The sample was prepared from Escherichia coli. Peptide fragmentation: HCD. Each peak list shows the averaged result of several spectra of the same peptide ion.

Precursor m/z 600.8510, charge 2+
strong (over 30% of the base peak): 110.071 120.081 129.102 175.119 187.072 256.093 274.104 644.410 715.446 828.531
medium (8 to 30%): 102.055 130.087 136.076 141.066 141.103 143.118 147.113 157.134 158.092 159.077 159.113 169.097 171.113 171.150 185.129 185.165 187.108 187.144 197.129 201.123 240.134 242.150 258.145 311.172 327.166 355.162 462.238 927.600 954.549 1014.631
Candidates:
1) GESVLAGSIIVR	99%
Theoretical neutral mass: 1199.6874 Da
Bond coverage: 6 of 11
From protein: Large ribosomal subunit protein bL27 (rpmA, P0A7L8)
Order not fixed by the main ion series: G1-E2, G7-V11
Interpreted peaks: 715.446 -> y7; 828.531 -> y8; 644.410 -> y6; 175.119 -> y1; 187.072 -> b2; 256.093 -> b3-18; 274.104 -> b3; 159.113 -> internal SV-28; 159.077 -> a2; 355.162 -> b4-18; 187.108 -> internal SV; 157.134 -> internal LA-28; 201.123 -> internal SI; 102.055 -> imm E; 185.129 -> internal LA; 1014.631 -> y10; 169.097 -> internal SV-18; 158.092 -> y1-17; 927.600 -> y9; 240.134 -> internal GSI-18; 258.145 -> internal GSI; 242.150 -> internal LAG